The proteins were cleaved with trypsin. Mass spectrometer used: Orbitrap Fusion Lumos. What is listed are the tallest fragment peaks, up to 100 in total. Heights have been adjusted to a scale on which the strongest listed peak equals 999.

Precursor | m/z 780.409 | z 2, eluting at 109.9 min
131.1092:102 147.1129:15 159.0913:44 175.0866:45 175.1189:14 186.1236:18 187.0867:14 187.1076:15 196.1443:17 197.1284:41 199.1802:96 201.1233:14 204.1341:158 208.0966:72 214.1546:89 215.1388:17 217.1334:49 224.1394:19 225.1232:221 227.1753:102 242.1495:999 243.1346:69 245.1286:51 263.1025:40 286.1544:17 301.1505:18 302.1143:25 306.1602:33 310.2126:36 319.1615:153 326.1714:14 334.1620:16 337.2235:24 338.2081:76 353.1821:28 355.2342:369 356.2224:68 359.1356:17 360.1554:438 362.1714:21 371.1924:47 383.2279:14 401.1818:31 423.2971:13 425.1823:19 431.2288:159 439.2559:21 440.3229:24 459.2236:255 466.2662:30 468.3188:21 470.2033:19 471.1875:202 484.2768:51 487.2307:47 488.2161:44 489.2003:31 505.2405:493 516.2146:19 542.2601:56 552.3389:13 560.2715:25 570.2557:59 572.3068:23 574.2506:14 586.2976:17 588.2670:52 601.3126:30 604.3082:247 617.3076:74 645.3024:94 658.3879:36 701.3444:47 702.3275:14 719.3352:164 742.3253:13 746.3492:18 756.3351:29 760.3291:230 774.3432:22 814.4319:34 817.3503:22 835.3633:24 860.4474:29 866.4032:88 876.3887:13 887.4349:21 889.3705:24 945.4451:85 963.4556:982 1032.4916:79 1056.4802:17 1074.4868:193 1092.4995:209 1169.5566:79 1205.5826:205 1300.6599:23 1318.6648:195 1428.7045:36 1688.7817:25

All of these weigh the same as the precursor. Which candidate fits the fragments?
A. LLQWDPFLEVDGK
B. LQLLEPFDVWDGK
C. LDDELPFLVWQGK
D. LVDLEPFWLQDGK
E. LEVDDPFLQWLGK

B
Matches (b and y ions) = 6 for A, 14 for B, 3 for C, 5 for D and 3 for E.

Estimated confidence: 99%
Interpreted peaks: y1 (147.1129) | immonium W (159.0913) | y2-H2O (186.1236) | y2-NH3 (187.1076) | int LL-CO (199.1802) | y2 (204.1341) | a2 (214.1546) | int LE-CO (215.1388) | int PF-CO (217.1334) | b2-H2O (224.1394) | b2-NH3 (225.1232) | int LL (227.1753) | b2 (242.1495) | int LE (243.1346) | int PF (245.1286) | int FD (263.1025) | int VW (286.1544) | y3-H2O (301.1505) | int WD (302.1143) | y3 (319.1615) | b3-H2O (337.2235) | b3-NH3 (338.2081) | b3 (355.2342) | int WDG (359.1356) | int PFD (360.1554) | int FDV (362.1714) | int DVW (401.1818) | a4 (440.3229) | int PFDV (459.2236) | b4 (468.3188) | int QLLE (484.2768) | y4-H2O (487.2307) | y4-NH3 (488.2161) | int EPFD (489.2003) | y4 (505.2405) | y5-H2O (586.2976) | y5 (604.3082) | int PFDVW (645.3024) | y6 (719.3352) | int PFDVWD (760.3291) | y7 (866.4032) | y8-H2O (945.4451) | y8 (963.4556) | y9-H2O (1074.4868) | y9 (1092.4995) | y10 (1205.5826) | y11-H2O (1300.6599) | y11 (1318.6648) | y12-H2O (1428.7045)
Looks chimeric with: FWEVISDEHGIDPTGTYHGDSDLQLER (4+), giving y1 (175.1189) | y5 (658.3879) | y7 (860.4474) | y9 (1032.4916) | y10 (1169.5566) | y15 (1688.7817)